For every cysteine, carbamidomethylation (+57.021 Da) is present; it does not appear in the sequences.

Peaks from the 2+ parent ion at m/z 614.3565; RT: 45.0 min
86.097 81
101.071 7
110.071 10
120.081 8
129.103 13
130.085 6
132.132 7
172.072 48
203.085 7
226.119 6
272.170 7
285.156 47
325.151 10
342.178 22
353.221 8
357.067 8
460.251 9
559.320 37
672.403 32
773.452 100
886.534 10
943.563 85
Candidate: NGLGITIVSTPR
Probability: 0.99
Could also be: none
Modifications: none
Molecular formula: C53H94N16O17
Calculated mass: 1226.6983 Da
Matched intensity: 86%
Bonds covered: 8 of 11
Precursor neutral mass: 1226.698 Da
Order taken from the database: N1-G2, S9-T10, P11-R12
Interpreted peaks: y2 272.170, y4 460.251, y5 559.320, y6 672.403, y7 773.452, y8 886.534, y9 943.563, b2 172.072, b3 285.156, b4 342.178, b4-NH3 325.151, imm L/I 86.097

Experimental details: Sample conditions: organism: biofilm bacterial community (Sphingomonas, Caulobacter, Acidovorax); material: biofilm scraped from pool wall; setting: storage pool for radioactive materials in a nuclear facility. The sample was digested using trypsin. The measurements were made on Q Exactive HF.